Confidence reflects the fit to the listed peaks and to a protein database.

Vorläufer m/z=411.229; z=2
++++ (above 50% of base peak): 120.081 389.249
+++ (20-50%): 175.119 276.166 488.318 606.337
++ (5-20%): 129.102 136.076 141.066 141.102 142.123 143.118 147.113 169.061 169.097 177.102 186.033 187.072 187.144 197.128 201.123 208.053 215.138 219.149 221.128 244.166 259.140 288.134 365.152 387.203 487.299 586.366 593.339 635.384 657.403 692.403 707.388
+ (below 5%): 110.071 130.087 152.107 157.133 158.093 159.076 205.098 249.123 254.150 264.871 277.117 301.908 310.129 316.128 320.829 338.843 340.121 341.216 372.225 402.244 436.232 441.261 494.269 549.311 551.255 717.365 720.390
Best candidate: EGFVLTR
ID confidence: 99%
Elemental formula: C37H60N10O11 | Monoisotopic mass: 820.4443 Da | Bonds covered: 6 of 6 | Observed mass: 820.443 Da
Labelled peaks: imm F (120.08); y3 (389.25); y4 (488.32); y1 (175.12); y2 (276.17); internal-LT-CO (187.14); b2-H2O (169.06); internal-LT (215.14); internal-GF-CO (177.10); y5 (635.38); b2 (187.07); internal-LT-H2O (197.13); y2-NH3 (259.14); y6 (692.40); y1-NH3 (158.09); a2 (159.08); internal-GF (205.10); y3-NH3 (372.23); b3-H2O (316.13)

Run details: Protease for the digest: trypsin. Peptides were fragmented with HCD and the spectra were recorded on Q Exactive.